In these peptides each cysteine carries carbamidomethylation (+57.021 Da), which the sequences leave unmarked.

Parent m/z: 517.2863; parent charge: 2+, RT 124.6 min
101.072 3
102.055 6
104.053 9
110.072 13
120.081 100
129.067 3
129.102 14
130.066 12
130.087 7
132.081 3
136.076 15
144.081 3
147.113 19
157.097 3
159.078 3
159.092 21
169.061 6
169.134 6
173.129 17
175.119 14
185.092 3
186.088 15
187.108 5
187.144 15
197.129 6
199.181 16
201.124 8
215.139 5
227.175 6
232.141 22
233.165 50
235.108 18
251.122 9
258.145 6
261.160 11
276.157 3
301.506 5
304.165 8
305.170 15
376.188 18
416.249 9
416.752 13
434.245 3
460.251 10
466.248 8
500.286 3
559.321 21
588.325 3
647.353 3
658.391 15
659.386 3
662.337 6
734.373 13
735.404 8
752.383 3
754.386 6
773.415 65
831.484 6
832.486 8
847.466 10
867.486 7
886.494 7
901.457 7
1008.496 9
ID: FIDVVQGQK
How sure: 50%
Close rivals: FLDVVIDGR 40%
Precursor neutral mass: 1032.558 Da
Ions assigned (first sequence):
101.072 3 Imm-Q
102.055 6 ?
104.053 9 ?
110.072 13 ?
120.081 100 Imm-F
129.067 3 ?
129.102 14 y1-H2O+
130.066 12 ?
130.087 7 y1-NH3+
132.081 3 ?
136.076 15 ?
144.081 3 ?
147.113 19 y1+
157.097 3 ?
159.078 3 ?
159.092 21 ?
169.061 6 ?
169.134 6 ?
173.129 17 ?
175.119 14 ?
185.092 3 ?
186.088 15 QG internal
187.108 5 ?
187.144 15 ?
197.129 6 ?
199.181 16 ?
201.124 8 ?
215.139 5 ?
227.175 6 ?
232.141 22 ?
233.165 50 a2+
235.108 18 ?
251.122 9 ?
258.145 6 y2-NH3+
261.160 11 b2+
276.157 3 ?
301.506 5 ?
304.165 8 ?
305.170 15 ?
376.188 18 b3+
416.249 9 ?
416.752 13 ?
434.245 3 ?
460.251 10 y4+
466.248 8 ?
500.286 3 ?
559.321 21 y5+
588.325 3 ?
647.353 3 ?
658.391 15 y6+
659.386 3 ?
662.337 6 ?
734.373 13 ?
735.404 8 ?
752.383 3 ?
754.386 6 ?
773.415 65 y7+
831.484 6 ?
832.486 8 ?
847.466 10 ?
867.486 7 ?
886.494 7 y8+
901.457 7 ?
1008.496 9 ?

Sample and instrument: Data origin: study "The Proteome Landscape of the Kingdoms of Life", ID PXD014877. The sample: organism: Gallus gallus; fraction: high-pH fraction 7. Proteins were subjected to digestion with trypsin. Precursors were fragmented using HCD; instrument: Q Exactive.